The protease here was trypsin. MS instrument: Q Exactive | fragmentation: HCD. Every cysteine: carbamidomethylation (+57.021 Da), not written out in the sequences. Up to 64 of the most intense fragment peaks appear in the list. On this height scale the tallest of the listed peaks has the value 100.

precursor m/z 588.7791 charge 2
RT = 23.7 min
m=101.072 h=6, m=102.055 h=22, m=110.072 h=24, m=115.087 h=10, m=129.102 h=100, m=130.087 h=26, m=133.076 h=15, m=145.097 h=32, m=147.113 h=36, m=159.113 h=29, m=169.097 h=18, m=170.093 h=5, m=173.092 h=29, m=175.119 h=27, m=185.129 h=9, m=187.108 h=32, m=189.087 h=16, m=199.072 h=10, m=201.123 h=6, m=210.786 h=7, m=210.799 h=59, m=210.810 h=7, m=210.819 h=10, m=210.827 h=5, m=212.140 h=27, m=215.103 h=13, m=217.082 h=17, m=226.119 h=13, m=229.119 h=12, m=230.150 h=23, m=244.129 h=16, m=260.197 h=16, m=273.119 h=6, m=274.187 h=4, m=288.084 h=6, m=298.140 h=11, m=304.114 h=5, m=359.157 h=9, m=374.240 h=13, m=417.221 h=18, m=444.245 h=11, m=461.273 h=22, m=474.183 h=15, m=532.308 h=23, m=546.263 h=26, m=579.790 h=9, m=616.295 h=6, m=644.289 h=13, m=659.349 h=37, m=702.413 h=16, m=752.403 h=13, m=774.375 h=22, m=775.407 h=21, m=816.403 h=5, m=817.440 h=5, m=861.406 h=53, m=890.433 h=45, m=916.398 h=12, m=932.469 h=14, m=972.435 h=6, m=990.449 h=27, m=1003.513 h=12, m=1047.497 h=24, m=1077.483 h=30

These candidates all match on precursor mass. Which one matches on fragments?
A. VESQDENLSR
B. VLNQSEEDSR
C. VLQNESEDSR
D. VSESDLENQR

Answer: D
Matched b and y ion counts: 4 for A, 2 for B, 2 for C and 9 for D.

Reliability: near certain, 99%
Labelled peaks: Imm-Q 101.07, Imm-E 102.06, a2 159.11, b2-H2O 169.10, y1 175.12, b2 187.11, b3-H2O 298.14, SES internal 304.11, y3 417.22, y4 546.26, y5 659.35, y6 774.38, y7 861.41, y8-H2O 972.44, y8 990.45, y9 1077.48